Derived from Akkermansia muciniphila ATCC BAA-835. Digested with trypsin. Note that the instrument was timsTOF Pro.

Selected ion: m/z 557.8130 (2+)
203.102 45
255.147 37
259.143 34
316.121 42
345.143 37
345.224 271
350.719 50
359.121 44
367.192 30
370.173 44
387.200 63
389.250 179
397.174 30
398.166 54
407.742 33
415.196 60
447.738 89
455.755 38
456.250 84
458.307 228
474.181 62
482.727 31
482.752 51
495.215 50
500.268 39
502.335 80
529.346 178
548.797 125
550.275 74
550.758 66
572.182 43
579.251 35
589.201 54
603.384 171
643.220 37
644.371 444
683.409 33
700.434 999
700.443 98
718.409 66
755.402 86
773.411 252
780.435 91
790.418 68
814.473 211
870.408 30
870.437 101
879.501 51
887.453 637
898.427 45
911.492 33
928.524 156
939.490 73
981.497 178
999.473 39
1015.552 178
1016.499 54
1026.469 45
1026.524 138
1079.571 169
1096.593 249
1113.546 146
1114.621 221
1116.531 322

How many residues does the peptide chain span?
A total of 10 residues.

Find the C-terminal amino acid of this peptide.
Arginine [R].

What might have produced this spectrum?
VSNNPTLLTR
Confidence: confident

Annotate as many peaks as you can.
ion	m/z
y(3)+	389.250
y(4)+	502.335
y(5)+	603.384
y(6)+	700.434
y(6)++	350.719
y(7)+	814.473
y(7)++	407.742
y(8)+	928.524
y(9)+	1015.552
b(4)+	415.196
y(2)-NH3+	259.143
y(6)-NH3+	683.409
y(8)-NH3+	911.492
y(8)-H2O++	455.755
y(8)-NH3++	456.250
b(4)-NH3+	398.166
b(5)-NH3+	495.215
a(4)+	387.200
prec+	1114.621

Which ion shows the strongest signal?
m/z 700.434 is labelled y(6)+, which refers to the last 6 residues (PTLLTR), charge 1+.